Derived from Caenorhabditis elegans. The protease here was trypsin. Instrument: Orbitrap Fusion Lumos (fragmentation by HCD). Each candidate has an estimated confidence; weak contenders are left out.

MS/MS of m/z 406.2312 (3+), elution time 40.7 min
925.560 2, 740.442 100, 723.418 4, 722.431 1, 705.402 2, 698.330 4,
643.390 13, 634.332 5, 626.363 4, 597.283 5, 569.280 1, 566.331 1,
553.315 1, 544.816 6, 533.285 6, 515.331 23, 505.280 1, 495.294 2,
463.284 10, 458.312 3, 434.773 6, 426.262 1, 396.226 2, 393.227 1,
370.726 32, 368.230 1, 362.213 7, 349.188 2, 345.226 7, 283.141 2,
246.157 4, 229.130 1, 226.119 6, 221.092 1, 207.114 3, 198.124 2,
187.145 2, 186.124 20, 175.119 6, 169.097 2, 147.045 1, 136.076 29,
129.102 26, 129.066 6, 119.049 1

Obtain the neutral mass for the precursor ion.
1215.672 Da; that is (m/z − 1.00728) times 3.

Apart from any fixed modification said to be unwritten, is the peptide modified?
Modifications to report: none.

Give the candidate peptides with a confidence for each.
GAYGKPQGLVAR 0.99

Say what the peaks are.
175.119 (y1 +R), 246.157 (y2 +A), 345.226 (y3 +V), 458.312 (y4 +L), 515.331 (y5 +G), 643.390 (y6 +Q), 740.442 (y7 +P), 370.726 (y7++), 434.773 (y8++ +K), 925.560 (y9 +G), 463.284 (y9++), 544.816 (y10++ +Y), 129.066 (b2 +GA), 229.130 (y2-NH3), 626.363 (y6-NH3), 723.418 (y7-NH3), 362.213 (y7-NH3++), 426.262 (y8-NH3++), 186.124 (int. GK), 198.124 (int. PQ-CO), 221.092 (int. YG), 226.119 (int. PQ), 283.141 (int. PQG), 349.188 (int. YGK), 396.226 (int. PQGL), 495.294 (int. PQGLV), 566.331 (int. PQGLVA), 136.076 (imm(Y))

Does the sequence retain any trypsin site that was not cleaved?
Zero missed sites.

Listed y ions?
y1, y2, y3, y4, y5, y6, y7, y8, y9 and y10.

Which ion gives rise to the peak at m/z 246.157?
You are looking at y2 at m/z 246.157, which corresponds to the last 2 residues (AR), charge 1+.